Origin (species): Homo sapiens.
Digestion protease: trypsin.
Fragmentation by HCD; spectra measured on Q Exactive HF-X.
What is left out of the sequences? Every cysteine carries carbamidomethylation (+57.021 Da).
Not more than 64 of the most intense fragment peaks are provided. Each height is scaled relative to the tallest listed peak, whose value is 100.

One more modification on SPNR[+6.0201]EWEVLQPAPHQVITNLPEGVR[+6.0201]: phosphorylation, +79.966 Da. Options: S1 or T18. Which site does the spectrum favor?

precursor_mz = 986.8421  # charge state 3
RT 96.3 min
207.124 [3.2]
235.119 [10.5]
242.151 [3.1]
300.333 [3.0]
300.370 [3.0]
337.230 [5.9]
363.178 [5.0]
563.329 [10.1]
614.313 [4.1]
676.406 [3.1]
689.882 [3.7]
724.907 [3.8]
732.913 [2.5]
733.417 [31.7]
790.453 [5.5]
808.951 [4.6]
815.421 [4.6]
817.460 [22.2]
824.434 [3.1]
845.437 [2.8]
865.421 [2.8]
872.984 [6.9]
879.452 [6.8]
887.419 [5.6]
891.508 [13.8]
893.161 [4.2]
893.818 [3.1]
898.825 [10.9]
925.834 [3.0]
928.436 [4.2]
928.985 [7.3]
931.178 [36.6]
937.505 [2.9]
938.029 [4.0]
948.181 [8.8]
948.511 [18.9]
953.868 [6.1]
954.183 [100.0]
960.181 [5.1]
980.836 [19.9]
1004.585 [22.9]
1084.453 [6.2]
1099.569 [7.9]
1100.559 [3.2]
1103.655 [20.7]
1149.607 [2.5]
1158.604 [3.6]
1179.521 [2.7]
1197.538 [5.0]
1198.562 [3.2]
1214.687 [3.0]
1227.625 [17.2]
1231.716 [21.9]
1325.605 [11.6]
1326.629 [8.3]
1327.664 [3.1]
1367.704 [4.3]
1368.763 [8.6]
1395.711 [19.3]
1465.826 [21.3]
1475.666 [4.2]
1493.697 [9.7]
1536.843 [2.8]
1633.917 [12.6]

The site that agrees with y13++ at 733.417, y15++ at 817.460 and y9+ at 1004.585 is S1 and not T18. Modified at S1: S[+79.9663]PNR[+6.0201]EWEVLQPAPHQVITNLPEGVR[+6.0201].

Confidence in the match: almost certain, 99%
Peak labels: 954.183 (precursor-H3PO4+++) | 931.178 (y24+++) | 733.417 (y13++) | 1004.585 (y9+) | 817.460 (y15++) | 1231.716 (y11+) | 1465.826 (y13+) | 1103.655 (y10+) | 980.836 (precursor-H2O+++) | 1395.711 (b12-H3PO4+) | 1227.625 (b10-H3PO4+) | 891.508 (y8+) | 1633.917 (y15+) | 1325.605 (b10+) | 898.825 (y23+++) | 235.119 (internal PH) | 563.329 (y5+) | 1493.697 (b12+) | 1368.763 (y12+) | 1099.569 (b9-H3PO4+) | 928.985 (b16-H3PO4++) | 872.984 (y16-NH3++) | 879.452 (b15-H3PO4++) | 1084.453 (b8+) | 337.230 (y3+) | 887.419 (b7-H3PO4+) | 790.453 (y7+) | 1197.538 (b9+) | 363.178 (internal PHQ) | 808.951 (y15-NH3++) | 815.421 (b14-H3PO4++) | 1475.666 (b12-H2O+) | 928.436 (b15++) | 614.313 (b10-H3PO4++) | 938.029 (y17++) | 724.907 (y13-NH3++) | 207.124 (internal PH-CO) | 676.406 (y6+) | 242.151 (internal LQ) | 1214.687 (y11-NH3+) | 1536.843 (y14+) | 1179.521 (b9-H2O+) | 1149.607 (b20-H3PO4++)